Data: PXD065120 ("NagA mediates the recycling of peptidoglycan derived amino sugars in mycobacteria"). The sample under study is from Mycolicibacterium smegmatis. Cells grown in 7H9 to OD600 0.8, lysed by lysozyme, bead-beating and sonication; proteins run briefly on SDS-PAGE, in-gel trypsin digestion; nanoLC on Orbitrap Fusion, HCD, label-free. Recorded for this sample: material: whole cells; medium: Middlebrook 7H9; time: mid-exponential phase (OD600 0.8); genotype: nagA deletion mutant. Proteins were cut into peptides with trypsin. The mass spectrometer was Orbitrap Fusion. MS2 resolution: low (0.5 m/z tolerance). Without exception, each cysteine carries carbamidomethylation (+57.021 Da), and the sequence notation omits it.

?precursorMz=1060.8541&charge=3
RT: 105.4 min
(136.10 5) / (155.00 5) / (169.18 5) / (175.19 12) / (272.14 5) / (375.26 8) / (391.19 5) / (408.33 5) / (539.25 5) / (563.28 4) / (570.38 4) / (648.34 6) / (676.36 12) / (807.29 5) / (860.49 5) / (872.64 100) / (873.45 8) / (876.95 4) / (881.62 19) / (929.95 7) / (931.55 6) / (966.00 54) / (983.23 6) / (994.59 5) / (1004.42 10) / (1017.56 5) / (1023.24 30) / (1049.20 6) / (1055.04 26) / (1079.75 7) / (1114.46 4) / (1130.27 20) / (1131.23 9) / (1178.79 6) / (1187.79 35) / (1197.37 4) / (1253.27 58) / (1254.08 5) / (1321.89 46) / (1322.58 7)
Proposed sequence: LGDGPVHMDTLGEDVREEVAEAAALTESLR
Match probability: 0.90
Modified residues: none; Calculated monoisotopic mass: 3179.5405 Da; Mass error: -0.0 ppm; Intensity explained: 84%; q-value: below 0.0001; Taxon: Mycolicibacterium smegmatis; Stretches of unproven order: L1-G2, G4-V6, L11-G12, V15-E21, A23-E27, S28-L29
Fragment annotation: 175.19: y1, 375.26: y3, 539.25: b6, 648.34: a7, 676.36: b7, 807.29: b8, 860.49: y8, 872.64: y16++, 881.62: y24+++, 929.95: y17++, 931.55: y9, 966.00: y27+++, 994.59: y18++, 1004.42: y28+++, 1023.24: y19++ or y29+++, 1055.04: prec-H2O+++, 1079.75: y20++, 1130.27: y21++, 1178.79: y22-H2O++, 1187.79: y22++, 1253.27: y23++, 1321.89: y24++, 1322.58: b13